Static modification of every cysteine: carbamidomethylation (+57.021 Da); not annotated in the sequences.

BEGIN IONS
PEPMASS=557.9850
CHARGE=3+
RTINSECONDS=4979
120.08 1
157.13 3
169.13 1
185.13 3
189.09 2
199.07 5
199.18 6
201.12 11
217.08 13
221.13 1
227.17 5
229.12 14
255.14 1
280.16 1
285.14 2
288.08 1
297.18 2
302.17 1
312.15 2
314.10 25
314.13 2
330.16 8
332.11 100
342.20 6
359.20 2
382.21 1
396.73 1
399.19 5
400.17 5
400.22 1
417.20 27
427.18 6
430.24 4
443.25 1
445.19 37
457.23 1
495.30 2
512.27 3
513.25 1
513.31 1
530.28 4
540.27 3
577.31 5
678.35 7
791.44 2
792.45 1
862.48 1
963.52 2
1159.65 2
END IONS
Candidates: {"IAGATVPVTAITFASPR": "90%"}
Modified residues: none | Elemental formula: C76H126N20O22 | Theoretical neutral mass: 1670.9356 Da | Mass error: -1.4 ppm | Cleavages seen: 9 of 16 | From protein: Phospholipase A1 (AXG93_223s1230, A0A176W5H7) | Location: 390-406 | Taxon: Marchantia polymorpha | Stretches of unproven order: I1-A2, G3-V6, P7-V8, S15-R17
Explained peaks:
359.20 → y3
430.24 → y4
577.31 → y5
678.35 → y6
791.44 → y7
862.48 → y8
963.52 → y9
1159.65 → y11
185.13 → b2
513.31 → b6
255.14 → y2-NH3
792.45 → b9-H2O
157.13 → a2
120.08 → Imm-F

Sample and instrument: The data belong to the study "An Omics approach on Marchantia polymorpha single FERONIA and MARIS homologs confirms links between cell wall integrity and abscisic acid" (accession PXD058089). Material from Marchantia polymorpha was analysed. Sample details: run type: fraction series; material: thallus with rhizoids; pooled conditions: Tak-1, Tak-2, Mpfer-1, Mpmri-1; extract: strong cation exchange fractionation; fraction: SCX fraction 5. Proteolysis was carried out with trypsin. The instrument was Q Exactive Plus, and the fragmentation method was HCD.